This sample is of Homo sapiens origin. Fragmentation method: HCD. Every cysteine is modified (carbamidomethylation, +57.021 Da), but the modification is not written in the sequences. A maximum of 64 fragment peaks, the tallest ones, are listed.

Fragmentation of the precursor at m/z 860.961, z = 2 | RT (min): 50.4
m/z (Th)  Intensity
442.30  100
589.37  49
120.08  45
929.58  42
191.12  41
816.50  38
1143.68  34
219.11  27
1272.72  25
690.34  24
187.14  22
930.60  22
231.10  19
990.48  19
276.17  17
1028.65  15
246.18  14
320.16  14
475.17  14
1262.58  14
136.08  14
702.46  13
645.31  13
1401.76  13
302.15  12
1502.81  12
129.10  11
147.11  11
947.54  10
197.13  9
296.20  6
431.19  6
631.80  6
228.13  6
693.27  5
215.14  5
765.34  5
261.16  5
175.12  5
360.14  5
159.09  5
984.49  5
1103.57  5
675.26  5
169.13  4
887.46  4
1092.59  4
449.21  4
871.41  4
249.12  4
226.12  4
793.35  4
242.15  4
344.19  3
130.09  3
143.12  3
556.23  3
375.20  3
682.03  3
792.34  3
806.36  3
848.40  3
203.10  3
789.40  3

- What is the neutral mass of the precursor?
  Result 1719.907 Da; calc: (m/z − 1.00728) × 2.

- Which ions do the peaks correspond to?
  y1+ (147.11), y2+ (246.18), y4+ (442.30), y5+ (589.37), y6+ (702.46), y7+ (816.50), y8+ (929.58), y9+ (1028.65), y10+ (1143.68), y11+ (1272.72), y12+ (1401.76), y13+ (1502.81), b2+ (219.11), b3+ (320.16), b6+ (693.27), b7+ (792.34), y1-H2O+ (129.10), y1-NH3+ (130.09), b3-H2O+ (302.15), b4-H2O+ (431.19), b6-H2O+ (675.26), a2+ (191.12), internal PV-CO (169.13), internal PV (197.13), internal TE-CO (203.10), internal LN (228.13), internal TE (231.10), internal FT (249.12), internal IF (261.16), internal PVV (296.20), internal NIF (375.20), internal TEED (475.17), Imm-F (120.08)

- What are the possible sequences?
  AFTEEDVLNIFPVVK
Assignment confidence: 0.99
Further peaks fit a co-eluting peptide: AAFAHFPELYDFALSNVAEVDTR/3 at m/z 861.76, with y1+ (175.12), y2+ (276.17), b6+ (645.31), y6+ (690.34), b8+ (871.41), b9+ (984.49), y9+ (990.48), y10+ (1103.57), b11+ (1262.58)